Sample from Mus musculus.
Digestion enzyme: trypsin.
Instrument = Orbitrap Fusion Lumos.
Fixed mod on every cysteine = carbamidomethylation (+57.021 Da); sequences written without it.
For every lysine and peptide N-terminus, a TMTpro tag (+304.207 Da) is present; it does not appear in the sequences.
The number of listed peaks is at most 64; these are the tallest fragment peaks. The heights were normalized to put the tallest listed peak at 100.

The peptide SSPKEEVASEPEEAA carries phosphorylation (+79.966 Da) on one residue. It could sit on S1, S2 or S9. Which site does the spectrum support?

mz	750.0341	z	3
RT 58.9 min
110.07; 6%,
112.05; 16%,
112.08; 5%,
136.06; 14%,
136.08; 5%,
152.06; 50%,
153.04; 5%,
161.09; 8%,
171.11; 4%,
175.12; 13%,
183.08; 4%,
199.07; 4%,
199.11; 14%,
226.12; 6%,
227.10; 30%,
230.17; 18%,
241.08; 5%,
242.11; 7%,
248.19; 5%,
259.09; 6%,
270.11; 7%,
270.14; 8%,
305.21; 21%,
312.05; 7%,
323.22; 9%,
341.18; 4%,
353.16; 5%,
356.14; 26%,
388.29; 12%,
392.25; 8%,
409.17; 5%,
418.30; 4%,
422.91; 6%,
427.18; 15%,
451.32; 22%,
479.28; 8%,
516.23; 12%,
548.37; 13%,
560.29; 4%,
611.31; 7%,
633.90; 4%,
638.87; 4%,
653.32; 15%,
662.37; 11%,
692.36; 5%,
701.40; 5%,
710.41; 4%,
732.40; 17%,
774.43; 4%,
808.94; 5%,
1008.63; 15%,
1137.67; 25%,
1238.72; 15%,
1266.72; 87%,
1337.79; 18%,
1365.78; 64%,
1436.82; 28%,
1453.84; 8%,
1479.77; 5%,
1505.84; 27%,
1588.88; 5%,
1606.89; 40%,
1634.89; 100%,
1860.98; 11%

It is on S9, making the peptide SSPKEEVAS(ph)EPEEAA. Judged by b6 at 1266.72, b7 at 1365.78 and b8 at 1436.82, the fit is to S9 and not to S2. Putting the modification on S9 matches b6 at 1266.72, b7 at 1365.78 and b8 at 1436.82; putting it on S1 does not.

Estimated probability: 0.99
Peak labels: 161.09 -> y2, 516.23 -> y5, 392.25 -> b1, 479.28 -> b2, 1008.63 -> b4, 1137.67 -> b5, 1266.72 -> b6, 1365.78 -> b7, 1436.82 -> b8, 1505.84 -> b9-H3PO4, 1634.89 -> b10-H3PO4, 1860.98 -> b12-H3PO4, 1238.72 -> a6, 1337.79 -> a7, 171.11 -> internal VA, 199.11 -> internal EP-CO, 227.10 -> internal EP, 241.08 -> internal EE-H2O, 259.09 -> internal EE, 356.14 -> internal EPE, 427.18 -> internal PEEA, 305.21 -> intact tag